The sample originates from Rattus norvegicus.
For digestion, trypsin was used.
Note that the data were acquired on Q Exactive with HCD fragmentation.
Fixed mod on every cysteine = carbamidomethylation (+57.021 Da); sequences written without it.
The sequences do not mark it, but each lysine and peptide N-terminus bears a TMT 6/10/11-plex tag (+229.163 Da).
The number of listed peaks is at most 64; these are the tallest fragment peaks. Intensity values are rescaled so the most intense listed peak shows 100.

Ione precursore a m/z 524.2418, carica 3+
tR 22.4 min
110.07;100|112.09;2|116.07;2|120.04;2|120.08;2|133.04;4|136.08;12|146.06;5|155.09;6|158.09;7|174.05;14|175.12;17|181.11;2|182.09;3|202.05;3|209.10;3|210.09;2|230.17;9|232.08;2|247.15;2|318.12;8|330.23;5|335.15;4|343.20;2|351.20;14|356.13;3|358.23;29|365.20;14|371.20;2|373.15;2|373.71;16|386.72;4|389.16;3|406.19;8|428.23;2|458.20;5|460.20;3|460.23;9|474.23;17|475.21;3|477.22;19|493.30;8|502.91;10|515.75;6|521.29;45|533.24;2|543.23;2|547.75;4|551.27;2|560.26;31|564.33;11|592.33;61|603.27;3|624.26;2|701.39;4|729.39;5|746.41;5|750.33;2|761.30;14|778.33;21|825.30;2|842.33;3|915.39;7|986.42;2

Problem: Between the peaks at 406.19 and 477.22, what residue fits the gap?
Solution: A gap of 71.03 fits alanine (A), residue mass 71.04.

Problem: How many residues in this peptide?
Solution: The peptide has 10 residues.

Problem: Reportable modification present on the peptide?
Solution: Yes, namely dioxidation on W5 and oxidation on M6.

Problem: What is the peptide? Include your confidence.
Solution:
1. QYAHW(diox)M(ox)AACR: 90%

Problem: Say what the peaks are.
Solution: 110.07 [immonium H]; 112.09 [immonium R-NH3]; 133.04 [immonium C(cam)]; 136.08 [immonium Y]; 158.09 [y1-NH3]; 175.12 [y1]; 181.11 [internal-AH-CO]; 209.10 [internal-AH]; 230.17 [tag ion]; 232.08 [internal-AC]; 318.12 [y2-NH3]; 330.23 [a1]; 335.15 [y2]; 356.13 [internal-HW(diox)]; 358.23 [b1]; 365.20 [b4 2+]; 389.16 [y3-NH3]; 406.19 [y3]; 460.20 [y4-NH3]; 474.23 [b5 2+]; 477.22 [y4]; 493.30 [a2]; 502.91 [precursor-CH4SO 3+]; 521.29 [b2]; 547.75 [b6 2+]; 560.26 [y5-CH4SO]; 564.33 [a3]; 592.33 [b3]; 624.26 [y5]; 701.39 [a4]; 729.39 [b4]; 778.33 [y6-CH4SO]; 825.30 [y6-NH3]; 842.33 [y6]; 915.39 [y7-CH4SO]; 986.42 [y8-CH4SO]

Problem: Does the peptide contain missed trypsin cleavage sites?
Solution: There are none.

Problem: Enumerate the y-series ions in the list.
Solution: y1, y2, y3, y4, y5 and y6.

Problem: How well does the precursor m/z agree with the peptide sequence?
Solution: Theoretical m/z 524.2413; mass error +1.0 ppm.